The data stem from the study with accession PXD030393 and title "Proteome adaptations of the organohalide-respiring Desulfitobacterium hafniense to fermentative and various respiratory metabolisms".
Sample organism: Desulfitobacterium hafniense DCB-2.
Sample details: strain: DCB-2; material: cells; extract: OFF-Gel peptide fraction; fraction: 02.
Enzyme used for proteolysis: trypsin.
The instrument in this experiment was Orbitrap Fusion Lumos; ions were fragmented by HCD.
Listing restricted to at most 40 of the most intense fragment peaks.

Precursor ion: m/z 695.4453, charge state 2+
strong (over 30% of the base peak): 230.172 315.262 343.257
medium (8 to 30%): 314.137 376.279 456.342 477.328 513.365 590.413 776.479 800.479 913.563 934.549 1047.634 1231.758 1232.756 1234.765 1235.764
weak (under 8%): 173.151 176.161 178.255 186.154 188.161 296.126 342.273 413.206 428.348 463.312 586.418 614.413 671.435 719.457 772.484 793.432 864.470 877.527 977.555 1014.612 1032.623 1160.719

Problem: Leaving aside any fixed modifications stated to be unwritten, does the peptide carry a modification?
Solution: Yes (a TMT 6/10/11-plex tag on the N-terminus and a TMT 6/10/11-plex tag on K9).

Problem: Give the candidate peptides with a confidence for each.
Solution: [TMT6plex]-ILGTGELTK[TMT6plex]
How sure: 0.99

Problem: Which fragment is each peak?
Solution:
230.172: intact tag
315.262: a1
343.257: b1
376.279: y1
428.348: a2
456.342: b2
477.328: y2
513.365: b3
586.418: a4
590.413: y3
614.413: b4
671.435: b5
719.457: y4
772.484: a6
776.479: y5
800.479: b6
877.527: y6
913.563: b7
934.549: y7
1014.612: b8
1047.634: y8